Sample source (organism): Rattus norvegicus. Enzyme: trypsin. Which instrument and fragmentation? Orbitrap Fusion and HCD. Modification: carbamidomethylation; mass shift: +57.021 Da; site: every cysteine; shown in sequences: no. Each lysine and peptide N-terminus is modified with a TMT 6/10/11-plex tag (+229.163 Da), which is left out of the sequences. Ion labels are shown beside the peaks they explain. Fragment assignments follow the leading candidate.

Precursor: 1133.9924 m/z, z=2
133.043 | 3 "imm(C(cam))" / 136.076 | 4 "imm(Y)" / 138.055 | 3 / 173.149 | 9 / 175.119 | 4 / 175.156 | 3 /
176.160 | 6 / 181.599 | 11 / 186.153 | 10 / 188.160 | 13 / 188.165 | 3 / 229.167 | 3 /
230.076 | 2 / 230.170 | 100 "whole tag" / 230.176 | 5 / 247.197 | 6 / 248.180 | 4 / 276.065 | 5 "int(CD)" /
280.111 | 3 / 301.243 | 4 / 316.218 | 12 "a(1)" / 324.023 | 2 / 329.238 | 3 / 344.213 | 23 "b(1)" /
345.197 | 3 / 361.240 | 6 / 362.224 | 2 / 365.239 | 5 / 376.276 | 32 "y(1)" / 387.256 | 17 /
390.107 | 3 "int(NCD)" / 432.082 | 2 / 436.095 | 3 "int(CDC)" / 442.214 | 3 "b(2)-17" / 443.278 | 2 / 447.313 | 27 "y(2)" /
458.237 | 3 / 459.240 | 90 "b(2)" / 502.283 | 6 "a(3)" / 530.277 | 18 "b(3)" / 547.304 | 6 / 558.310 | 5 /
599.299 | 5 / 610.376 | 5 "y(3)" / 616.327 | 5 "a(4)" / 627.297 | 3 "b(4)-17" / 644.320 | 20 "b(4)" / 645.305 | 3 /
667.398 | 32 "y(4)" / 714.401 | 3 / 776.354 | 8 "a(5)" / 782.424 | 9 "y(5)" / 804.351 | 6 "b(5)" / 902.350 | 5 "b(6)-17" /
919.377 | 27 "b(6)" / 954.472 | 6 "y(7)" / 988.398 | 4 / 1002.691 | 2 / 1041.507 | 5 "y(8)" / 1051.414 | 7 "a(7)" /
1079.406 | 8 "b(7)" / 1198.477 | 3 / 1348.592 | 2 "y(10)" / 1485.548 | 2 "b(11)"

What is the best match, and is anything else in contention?
NDANCDCFSGDDGYAK
Assignment confidence: 99%
Other contenders: -

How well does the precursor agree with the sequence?
The calculated m/z equals 1133.9909; accordingly, the error equals +1.3 ppm.

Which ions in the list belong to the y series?
y1, y2, y3, y4, y5, y7, y8 and y10.

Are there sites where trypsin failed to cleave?
No site was missed.